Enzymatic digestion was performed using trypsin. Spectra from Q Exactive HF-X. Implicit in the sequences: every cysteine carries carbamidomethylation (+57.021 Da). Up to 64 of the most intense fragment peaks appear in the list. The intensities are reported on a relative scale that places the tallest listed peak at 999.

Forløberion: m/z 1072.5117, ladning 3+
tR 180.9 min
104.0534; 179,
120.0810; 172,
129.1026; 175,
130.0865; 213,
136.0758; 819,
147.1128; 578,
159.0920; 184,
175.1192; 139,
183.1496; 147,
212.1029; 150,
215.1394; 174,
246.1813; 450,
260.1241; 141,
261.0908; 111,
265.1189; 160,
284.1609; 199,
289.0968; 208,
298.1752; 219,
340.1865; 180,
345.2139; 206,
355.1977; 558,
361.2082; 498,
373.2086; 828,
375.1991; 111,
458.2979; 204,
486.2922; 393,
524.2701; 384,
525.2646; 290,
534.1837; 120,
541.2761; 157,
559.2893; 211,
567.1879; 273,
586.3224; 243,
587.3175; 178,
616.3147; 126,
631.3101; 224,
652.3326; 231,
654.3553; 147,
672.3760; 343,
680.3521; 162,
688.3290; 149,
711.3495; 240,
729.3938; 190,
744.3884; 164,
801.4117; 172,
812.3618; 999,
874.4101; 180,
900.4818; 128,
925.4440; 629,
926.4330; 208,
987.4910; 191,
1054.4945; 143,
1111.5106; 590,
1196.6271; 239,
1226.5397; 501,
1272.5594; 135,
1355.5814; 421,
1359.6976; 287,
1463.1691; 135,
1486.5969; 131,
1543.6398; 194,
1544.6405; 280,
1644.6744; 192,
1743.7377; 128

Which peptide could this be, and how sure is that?
ITSAIWGPLEQYIVTGMEDGEICQYDVK (prob. 99%)

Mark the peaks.
812.3618	y6
373.2086	b4
136.0758	imm(Y)
925.4440	y7
1111.5106	y9
147.1128	y1
355.1977	b4-18
1226.5397	y10
361.2082	y3
246.1813	y2
1355.5814	y11
486.2922	b5
524.2701	y4
672.3760	b6
1359.6976	b12
1544.6405	y13 isotope
567.1879	internal-CQYD
1196.6271	b11
652.3326	y5
631.3101	internal-PLEQY
130.0865	y1-17
289.0968	internal-CQ
345.2139	a4
458.2979	a5
284.1609	b3-18
1543.6398	y13
1644.6744	y14
729.3938	b7
159.0920	imm(W)
340.1865	internal-PLE
104.0534	imm(M)
129.1026	y1-18
215.1394	b2
744.3884	internal-PLEQYI
654.3553	b6-18
1054.4945	y8
260.1241	internal-TSA
261.0908	internal-ME

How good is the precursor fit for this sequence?
Calculation gives m/z 1072.5140, hence an error of -2.2 ppm.

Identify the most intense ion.
The peak at m/z 812.3618 belongs to y6, i.e. the last 6 residues (CQYDVK), charge 1+.

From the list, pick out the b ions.
b2, b4, b5, b6, b7, b11 and b12.

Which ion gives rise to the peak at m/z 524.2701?
At m/z 524.2701 the ion is y4, which denotes the last 4 residues (YDVK), charge 1+.